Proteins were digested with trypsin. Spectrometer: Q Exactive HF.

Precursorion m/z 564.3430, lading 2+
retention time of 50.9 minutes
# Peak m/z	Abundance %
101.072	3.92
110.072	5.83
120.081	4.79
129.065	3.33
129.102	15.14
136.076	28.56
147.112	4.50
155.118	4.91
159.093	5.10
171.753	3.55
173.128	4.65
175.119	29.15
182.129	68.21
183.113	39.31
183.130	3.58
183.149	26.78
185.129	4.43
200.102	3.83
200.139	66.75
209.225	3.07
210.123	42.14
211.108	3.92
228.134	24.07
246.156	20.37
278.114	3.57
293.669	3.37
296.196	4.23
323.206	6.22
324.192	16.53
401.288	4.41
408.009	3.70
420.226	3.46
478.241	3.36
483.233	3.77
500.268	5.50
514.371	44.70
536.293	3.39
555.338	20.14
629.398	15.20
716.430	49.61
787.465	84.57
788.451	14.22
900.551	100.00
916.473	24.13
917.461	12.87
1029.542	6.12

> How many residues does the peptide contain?
Residue count: 10.

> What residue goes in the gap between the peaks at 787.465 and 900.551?
Gap of 113.086 observed, consistent with residue mass 113.084 for leucine or isoleucine (L/I).

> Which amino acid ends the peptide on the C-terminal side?
Arginine, symbol R.

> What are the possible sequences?
QVIASDLIIR [almost certain]

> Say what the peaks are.
a1 = 101.072; y1 = 175.119; internal IA = 185.129; a2 = 200.139; b2-H2O = 210.123; b2-NH3 = 211.108; b2 = 228.134; b3-H2O = 323.206; b3-NH3 = 324.192; y3 = 401.288; y4 = 514.371; precursor-H2O++ = 555.338; y5 = 629.398; y6 = 716.430; y7 = 787.465; y8 = 900.551

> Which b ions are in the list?
b2.

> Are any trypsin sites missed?
The peptide contains none.

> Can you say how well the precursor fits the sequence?
The computed m/z is 564.3428; the error is therefore +0.4 ppm.